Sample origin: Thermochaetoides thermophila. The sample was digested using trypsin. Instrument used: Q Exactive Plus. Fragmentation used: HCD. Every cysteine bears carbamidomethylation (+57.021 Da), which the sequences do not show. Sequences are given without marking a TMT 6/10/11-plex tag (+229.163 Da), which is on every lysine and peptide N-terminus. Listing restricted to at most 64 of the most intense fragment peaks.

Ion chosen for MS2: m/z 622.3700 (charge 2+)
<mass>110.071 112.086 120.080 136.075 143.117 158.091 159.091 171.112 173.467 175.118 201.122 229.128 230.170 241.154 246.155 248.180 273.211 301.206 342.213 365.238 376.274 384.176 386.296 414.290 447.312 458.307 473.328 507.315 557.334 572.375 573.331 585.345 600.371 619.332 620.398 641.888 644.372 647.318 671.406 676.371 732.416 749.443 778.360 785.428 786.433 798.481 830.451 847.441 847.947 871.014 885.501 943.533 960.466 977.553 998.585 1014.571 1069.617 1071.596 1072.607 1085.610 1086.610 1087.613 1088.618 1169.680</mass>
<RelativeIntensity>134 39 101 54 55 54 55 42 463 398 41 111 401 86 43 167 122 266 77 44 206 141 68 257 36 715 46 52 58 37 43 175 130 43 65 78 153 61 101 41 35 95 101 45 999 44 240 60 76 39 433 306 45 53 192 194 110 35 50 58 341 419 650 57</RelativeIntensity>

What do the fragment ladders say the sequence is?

The precursor, m/z 622.3700 with charge state 2+, has neutral mass 1242.725 Da.

In the y series, reading runs from the C-terminus and begins at water plus a proton (19.018):
y1 175.118: +156.100 = R
y2 246.155: +71.037 = A
y4 458.307: +212.152 = a gap that could be L/I + V
y5 573.331: +115.024 = D
y6 644.372: +71.041 = A
y7 830.451: +186.079 = W
y8 943.533: +113.082 = L/I
Gap from the last y ion to MH+: 300.20 = A with the terminal +229.16

b-ion series, N-terminus onward, starting at 1.007 (a proton):
b1 301.206: +300.199 = A with the terminal +229.16
b2 414.290: +113.084 = L/I
b3 600.371: +186.081 = W
b4 671.406: +71.035 = A
b5 786.433: +115.027 = D
b6 885.501: +99.068 = V
b7 998.585: +113.084 = L/I
b8 1069.617: +71.032 = A
From the final b ion to the whole peptide (MH+ minus water): 156.11 = R

Matched to ALWADVLAR, 1242.729 Da calc. Caveat: nothing in these steps tells L from I.

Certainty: 99%
Interpreted peaks: y1+ (175.118); y2+ (246.155); y4+ (458.307); y5+ (573.331); y6+ (644.372); y7+ (830.451); y8+ (943.533); b1+ (301.206); b2+ (414.290); b3+ (600.371); b4+ (671.406); b5+ (786.433); b6+ (885.501); b7+ (998.585); b8+ (1069.617); y1-NH3+ (158.091); y2-NH3+ (229.128); y3-NH3+ (342.213); a1+ (273.211); a2+ (386.296); a3+ (572.375); Imm-R-NH3 (112.086); Imm-W (159.091); cleaved tag (230.170)